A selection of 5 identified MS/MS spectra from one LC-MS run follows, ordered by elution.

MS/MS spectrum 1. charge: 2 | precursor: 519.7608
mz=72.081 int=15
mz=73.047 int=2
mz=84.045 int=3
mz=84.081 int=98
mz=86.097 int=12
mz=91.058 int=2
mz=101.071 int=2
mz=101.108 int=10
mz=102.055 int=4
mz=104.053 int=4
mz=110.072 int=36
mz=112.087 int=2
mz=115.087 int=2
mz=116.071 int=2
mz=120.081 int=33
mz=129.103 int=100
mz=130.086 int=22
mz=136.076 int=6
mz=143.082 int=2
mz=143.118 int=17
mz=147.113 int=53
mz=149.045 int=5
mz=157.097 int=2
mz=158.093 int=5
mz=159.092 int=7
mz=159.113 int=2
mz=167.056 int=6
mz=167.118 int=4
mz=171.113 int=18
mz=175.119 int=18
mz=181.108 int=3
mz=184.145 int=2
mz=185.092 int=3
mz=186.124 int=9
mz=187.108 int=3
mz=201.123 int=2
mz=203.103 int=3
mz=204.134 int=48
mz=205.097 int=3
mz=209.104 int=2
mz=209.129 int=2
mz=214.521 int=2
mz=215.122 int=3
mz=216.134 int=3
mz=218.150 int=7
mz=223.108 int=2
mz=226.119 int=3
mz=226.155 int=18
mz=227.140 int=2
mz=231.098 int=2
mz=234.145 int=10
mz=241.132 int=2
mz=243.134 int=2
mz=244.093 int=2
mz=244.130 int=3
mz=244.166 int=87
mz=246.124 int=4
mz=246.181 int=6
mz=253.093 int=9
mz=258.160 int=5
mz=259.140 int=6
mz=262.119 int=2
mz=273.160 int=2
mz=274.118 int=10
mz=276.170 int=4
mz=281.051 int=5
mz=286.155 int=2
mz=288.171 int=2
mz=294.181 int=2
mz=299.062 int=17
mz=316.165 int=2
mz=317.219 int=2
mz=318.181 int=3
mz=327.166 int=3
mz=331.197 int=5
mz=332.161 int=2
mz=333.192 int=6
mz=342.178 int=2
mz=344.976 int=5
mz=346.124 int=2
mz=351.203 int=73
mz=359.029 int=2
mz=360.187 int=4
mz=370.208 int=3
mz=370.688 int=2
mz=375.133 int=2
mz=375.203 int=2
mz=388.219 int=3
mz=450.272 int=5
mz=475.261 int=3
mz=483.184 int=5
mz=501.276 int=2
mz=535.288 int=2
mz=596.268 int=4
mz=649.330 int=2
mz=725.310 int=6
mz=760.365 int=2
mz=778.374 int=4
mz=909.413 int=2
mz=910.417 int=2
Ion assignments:
  147.113 y1 +K
  244.166 y2 +P
  331.197 y3 +S
  388.219 y4 +G
  535.288 y5 +F
  649.330 y6 +N
  778.374 y7 +E
  909.413 y8 +M
  129.103 y1-H2O
  130.086 y1-NH3
  226.155 y2-H2O
  227.140 y2-NH3
  370.208 y4-H2O
  259.140 y5-H2O++
  316.165 y6-H2O++
  760.365 y7-H2O
  101.108 a1
  375.133 internal MEN
  84.045 imm E-H2O
  84.081 imm K-NH3
  102.055 imm E
  104.053 imm M
  120.081 imm F
  910.417 y8 13C
Leading candidate: KMENFGSPK via the M+1 peak [very high, 99%]
Backbone bonds with an ion: 8 of 8 | Measured neutral mass: 1037.507 Da (M+1 peak)

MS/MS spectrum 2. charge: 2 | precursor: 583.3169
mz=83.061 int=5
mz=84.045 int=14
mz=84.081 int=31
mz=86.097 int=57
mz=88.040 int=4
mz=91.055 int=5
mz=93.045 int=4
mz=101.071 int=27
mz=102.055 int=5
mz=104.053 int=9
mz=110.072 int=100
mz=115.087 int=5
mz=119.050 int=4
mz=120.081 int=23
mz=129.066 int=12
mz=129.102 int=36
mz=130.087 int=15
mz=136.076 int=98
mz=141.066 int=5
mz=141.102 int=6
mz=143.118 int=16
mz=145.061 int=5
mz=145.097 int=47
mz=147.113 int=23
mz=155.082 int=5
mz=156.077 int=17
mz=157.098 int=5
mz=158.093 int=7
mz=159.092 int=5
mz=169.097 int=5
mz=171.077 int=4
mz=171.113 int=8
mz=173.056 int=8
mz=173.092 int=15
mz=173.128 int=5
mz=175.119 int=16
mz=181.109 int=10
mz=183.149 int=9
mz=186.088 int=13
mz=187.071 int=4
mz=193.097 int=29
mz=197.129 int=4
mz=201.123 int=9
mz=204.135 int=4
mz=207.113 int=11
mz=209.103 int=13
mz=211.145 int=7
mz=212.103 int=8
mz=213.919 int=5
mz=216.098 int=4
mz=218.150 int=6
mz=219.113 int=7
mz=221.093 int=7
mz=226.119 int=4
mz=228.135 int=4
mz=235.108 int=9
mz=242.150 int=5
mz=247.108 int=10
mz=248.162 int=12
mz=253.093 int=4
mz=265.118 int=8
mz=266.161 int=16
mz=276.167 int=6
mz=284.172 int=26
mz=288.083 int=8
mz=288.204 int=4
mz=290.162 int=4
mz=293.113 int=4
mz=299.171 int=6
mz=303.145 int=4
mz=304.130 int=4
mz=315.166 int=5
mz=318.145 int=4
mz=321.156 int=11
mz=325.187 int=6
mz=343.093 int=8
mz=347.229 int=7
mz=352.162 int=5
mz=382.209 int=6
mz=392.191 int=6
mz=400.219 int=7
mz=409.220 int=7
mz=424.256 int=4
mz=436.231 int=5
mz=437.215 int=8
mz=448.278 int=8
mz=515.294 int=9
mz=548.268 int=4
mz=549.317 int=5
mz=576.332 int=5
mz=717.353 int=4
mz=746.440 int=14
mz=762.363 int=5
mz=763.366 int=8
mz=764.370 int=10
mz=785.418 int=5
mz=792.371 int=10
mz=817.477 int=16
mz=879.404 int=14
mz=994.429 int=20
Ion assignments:
  147.113 y1 +K
  248.162 y2 +T
  347.229 y3 +V
  448.278 y4 +T
  576.332 y5 +Q
  746.440 y7 +GL
  817.477 y8 +A
  129.066 b2 +GA
  186.088 b3 +G
  129.102 y1-H2O
  130.087 y1-NH3
  101.071 a2
  158.093 a3
  242.150 internal AGL
  299.171 internal GLQ
  400.219 internal GLQT
  84.045 imm Q-NH3
  84.081 imm K-NH3
  86.097 imm L/I
  136.076 imm Y
Leading candidate: GAGYAGLQTVTK [very high, 98%]
Backbone bonds with an ion: 9 of 11 | Organism: Staphylococcus aureus | Measured neutral mass: 1164.619 Da

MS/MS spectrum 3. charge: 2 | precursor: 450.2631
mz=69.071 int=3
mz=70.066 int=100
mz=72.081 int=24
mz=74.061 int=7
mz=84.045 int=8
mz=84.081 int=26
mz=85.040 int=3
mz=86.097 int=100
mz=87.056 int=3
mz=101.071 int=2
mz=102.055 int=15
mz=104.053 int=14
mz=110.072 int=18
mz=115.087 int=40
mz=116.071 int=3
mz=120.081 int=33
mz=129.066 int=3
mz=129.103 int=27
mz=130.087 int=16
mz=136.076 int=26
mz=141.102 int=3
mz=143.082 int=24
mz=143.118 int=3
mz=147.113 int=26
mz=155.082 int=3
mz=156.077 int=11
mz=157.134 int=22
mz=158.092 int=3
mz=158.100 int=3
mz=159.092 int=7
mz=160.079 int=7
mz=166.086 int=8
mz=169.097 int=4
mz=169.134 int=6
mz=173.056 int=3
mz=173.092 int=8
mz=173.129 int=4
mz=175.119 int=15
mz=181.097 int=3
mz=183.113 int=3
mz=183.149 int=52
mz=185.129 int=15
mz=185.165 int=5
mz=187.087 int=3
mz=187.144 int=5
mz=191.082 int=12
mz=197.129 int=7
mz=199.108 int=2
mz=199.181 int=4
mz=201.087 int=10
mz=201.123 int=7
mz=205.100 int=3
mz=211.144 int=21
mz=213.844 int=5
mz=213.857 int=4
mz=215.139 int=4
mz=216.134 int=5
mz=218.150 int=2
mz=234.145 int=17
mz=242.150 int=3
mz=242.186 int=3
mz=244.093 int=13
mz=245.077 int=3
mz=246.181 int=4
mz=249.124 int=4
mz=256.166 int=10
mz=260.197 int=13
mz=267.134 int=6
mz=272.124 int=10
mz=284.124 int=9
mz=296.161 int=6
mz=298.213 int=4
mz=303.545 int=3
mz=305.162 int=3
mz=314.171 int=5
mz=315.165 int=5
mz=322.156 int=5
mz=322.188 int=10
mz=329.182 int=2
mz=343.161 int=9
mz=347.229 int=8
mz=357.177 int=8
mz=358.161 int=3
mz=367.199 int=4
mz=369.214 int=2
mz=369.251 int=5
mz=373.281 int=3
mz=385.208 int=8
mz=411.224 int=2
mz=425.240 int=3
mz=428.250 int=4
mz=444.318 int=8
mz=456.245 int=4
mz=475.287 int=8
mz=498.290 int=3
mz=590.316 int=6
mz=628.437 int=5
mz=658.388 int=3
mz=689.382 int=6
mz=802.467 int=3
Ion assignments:
  147.113 y1 +K
  234.145 y2 +S
  347.229 y3 +L
  475.287 y5 +GA
  590.316 y6 +D
  689.382 y7 +V
  802.467 y8 +L
  211.144 b2 +PL
  425.240 b4 +VD
  129.103 y1-H2O
  130.087 y1-NH3
  216.134 y2-H2O
  201.123 y4-NH3++
  183.149 a2
  242.150 internal GAL
  244.093 internal DGA
  272.124 internal VDG
  329.182 internal GALS
  343.161 internal VDGA
  357.177 internal DGAL
  385.208 internal LVDG
  70.066 imm P
  72.081 imm V
  84.081 imm K-NH3
  86.097 imm L/I
Leading candidate: PLVDGALSK [very high, 99%]
Backbone bonds with an ion: 7 of 8 | Measured neutral mass: 898.512 Da

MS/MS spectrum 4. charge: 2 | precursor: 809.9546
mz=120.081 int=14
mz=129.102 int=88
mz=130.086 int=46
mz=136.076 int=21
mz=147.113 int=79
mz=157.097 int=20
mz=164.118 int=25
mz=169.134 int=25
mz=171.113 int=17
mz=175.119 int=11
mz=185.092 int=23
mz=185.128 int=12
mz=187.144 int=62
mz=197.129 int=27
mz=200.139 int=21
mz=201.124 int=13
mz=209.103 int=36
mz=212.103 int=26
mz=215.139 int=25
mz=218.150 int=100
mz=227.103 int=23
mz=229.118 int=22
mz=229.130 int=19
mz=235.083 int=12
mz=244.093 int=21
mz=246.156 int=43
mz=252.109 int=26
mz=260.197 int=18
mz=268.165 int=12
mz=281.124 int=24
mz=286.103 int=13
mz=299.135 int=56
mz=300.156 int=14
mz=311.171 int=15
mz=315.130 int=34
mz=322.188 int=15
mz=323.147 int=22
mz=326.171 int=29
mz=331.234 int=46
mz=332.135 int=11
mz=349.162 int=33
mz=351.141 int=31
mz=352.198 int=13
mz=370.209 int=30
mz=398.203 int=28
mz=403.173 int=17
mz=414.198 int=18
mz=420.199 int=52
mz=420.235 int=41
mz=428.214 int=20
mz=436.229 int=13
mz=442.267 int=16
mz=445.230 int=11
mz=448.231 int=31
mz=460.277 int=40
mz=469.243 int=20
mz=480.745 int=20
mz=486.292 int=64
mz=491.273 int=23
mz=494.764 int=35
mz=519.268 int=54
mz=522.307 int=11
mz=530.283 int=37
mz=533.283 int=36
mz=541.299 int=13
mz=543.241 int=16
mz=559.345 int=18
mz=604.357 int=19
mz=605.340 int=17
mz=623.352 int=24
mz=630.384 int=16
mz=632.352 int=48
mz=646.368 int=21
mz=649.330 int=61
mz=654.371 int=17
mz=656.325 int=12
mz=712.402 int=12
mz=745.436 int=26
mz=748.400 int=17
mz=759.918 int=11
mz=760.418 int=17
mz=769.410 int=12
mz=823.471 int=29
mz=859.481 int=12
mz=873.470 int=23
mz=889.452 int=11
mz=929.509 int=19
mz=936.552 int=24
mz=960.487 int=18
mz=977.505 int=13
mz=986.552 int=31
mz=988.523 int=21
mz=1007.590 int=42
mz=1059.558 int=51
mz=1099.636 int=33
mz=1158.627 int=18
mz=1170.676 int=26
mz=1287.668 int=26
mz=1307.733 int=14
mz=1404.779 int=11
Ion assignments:
  147.113 y1 +K
  218.150 y2 +A
  331.234 y3 +I
  460.277 y4 +E
  559.345 y5 +V
  630.384 y6 +A
  873.470 y8 +NE
  986.552 y9 +I
  1099.636 y10 +I
  1170.676 y11 +A
  1307.733 y12 +H
  654.371 y12++
  759.918 y14++ +PN
  197.129 b2 +VP
  311.171 b3 +N
  448.231 b4 +H
  519.268 b5 +A
  632.352 b6 +I
  745.436 b7 +I
  859.481 b8 +N
  988.523 b9 +E
  494.764 b9++
  1059.558 b10 +A
  530.283 b10++
  1158.627 b11 +V
  1287.668 b12 +E
  129.102 y1-H2O
  130.086 y1-NH3
  200.139 y2-H2O
  201.124 y2-NH3
  442.267 y4-H2O
  169.134 a2
  420.235 a4
  491.273 a5
  604.357 a6
  300.156 internal EAV
  315.130 internal NEA
  322.188 internal HAI
  323.147 internal NHA
  349.162 internal PNH
  414.198 internal NEAV
  420.199 internal PNHA
  428.214 internal INEA
  436.229 internal NHAI
  533.283 internal PNHAI
  646.368 internal PNHAII
  760.418 y14++ 13C
Leading candidate: VPNHAIINEAVEIAK via the M+1 peak [very high, 99%]
Backbone bonds with an ion: 14 of 14 | Measured neutral mass: 1617.895 Da (M+1 peak)

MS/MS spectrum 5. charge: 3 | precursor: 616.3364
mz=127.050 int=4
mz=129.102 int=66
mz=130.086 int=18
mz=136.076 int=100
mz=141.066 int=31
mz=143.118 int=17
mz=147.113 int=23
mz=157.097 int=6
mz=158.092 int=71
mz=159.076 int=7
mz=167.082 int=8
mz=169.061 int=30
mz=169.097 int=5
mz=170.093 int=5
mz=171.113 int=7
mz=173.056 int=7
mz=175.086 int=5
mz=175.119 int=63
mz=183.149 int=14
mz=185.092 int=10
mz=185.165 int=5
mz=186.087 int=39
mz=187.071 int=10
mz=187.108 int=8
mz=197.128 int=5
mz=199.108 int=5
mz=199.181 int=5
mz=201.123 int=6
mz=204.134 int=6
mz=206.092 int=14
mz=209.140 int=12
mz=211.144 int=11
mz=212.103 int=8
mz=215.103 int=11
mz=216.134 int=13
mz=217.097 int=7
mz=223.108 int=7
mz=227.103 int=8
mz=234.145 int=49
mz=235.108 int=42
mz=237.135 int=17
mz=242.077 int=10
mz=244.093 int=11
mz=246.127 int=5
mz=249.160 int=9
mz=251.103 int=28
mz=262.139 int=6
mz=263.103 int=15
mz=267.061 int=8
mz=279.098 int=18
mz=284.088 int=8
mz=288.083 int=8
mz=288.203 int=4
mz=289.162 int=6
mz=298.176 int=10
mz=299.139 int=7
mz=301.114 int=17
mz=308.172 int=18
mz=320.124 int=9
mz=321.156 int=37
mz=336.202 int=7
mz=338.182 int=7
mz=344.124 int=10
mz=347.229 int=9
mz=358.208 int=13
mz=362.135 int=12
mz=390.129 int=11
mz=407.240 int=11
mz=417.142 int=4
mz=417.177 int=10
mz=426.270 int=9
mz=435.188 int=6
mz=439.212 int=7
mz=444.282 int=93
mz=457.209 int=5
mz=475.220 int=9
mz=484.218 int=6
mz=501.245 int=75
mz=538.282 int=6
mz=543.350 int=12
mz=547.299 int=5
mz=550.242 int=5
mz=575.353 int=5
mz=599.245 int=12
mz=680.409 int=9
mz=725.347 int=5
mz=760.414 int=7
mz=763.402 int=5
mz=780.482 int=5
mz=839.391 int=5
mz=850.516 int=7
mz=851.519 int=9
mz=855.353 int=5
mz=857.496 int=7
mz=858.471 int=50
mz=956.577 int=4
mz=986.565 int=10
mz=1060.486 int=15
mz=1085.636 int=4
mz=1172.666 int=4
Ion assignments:
  175.119 y1 +R
  575.353 y5
  858.471 y8 +PGQ(deam)
  986.565 y9 +K
  1085.636 y10 +V
  1172.666 y11 +S
  760.414 y14++ +PSY
  215.103 b2 +VD
  158.092 y1-NH3
  187.108 a2
  298.176 internal IPS
  435.188 internal PSYS
  136.076 imm Y
Leading candidate: VDIPSYSVKPGQ(deam)TISVR [high, 95%]
Backbone bonds with an ion: 8 of 16 | Organism: Staphylococcus aureus | Measured neutral mass: 1845.987 Da

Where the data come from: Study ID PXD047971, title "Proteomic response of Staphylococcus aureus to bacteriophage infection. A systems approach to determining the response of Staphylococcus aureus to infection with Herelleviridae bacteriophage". organism=Staphylococcus aureus. The sample: strain: SA191REV (sequence type 239); material: cells; medium: LB. The protease here was trypsin. These spectra were measured on Q Exactive HF.